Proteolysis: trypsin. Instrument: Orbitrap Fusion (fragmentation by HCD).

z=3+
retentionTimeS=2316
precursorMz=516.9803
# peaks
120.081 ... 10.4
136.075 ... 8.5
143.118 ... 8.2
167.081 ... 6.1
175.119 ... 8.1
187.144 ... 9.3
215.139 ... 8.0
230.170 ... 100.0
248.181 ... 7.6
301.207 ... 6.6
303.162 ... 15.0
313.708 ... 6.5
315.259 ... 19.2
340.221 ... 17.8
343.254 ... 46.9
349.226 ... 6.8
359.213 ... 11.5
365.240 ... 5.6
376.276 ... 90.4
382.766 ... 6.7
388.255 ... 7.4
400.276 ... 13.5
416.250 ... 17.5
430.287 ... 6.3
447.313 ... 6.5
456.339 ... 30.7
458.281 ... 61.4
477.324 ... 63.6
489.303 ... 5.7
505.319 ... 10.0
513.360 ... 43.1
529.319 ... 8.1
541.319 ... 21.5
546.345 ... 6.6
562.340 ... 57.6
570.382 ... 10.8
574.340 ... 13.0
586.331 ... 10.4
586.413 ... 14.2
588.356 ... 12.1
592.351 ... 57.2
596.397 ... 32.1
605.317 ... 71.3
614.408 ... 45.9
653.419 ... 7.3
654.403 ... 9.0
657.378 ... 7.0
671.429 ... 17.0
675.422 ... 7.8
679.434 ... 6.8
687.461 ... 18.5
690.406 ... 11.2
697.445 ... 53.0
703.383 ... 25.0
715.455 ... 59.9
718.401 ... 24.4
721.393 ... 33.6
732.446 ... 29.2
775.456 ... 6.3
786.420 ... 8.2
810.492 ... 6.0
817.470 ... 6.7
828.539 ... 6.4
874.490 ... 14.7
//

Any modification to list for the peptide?
Yes. What should be reported: a TMT 6/10/11-plex tag on the N-terminus and a TMT 6/10/11-plex tag on K10.

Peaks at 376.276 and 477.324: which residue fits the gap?
The separation is 101.048, consistent with threonine (T) at residue mass 101.048.

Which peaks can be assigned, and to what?
y(1): 376.276
y(2): 477.324
y(3): 592.351
y(4): 721.393
b(1): 343.254
b(2): 456.339
b(3): 513.360
b(4): 614.408
b(5): 715.455
b(6): 828.539
y(3)-H2O: 574.340
y(4)-H2O: 703.383
b(4)-H2O: 596.397
b(5)-H2O: 697.445
a(1): 315.259
a(4): 586.413
a(5): 687.461
internal-TL-CO: 187.144
internal-TL: 215.139
intact tag: 230.170

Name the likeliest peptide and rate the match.
(tmt)-ILGTTLEDTK(tmt) [very high]
Probable co-eluting peptide: (tmt)-EVM(ox)IVGIGEK(tmt)/3 at m/z 516.97, with b(2) 458.281, y(2) 505.319, y(3) 562.340, b(3) 605.317, y(4) 675.422, b(4) 718.401, y(5) 732.446, b(5) 817.470, b(6) 874.490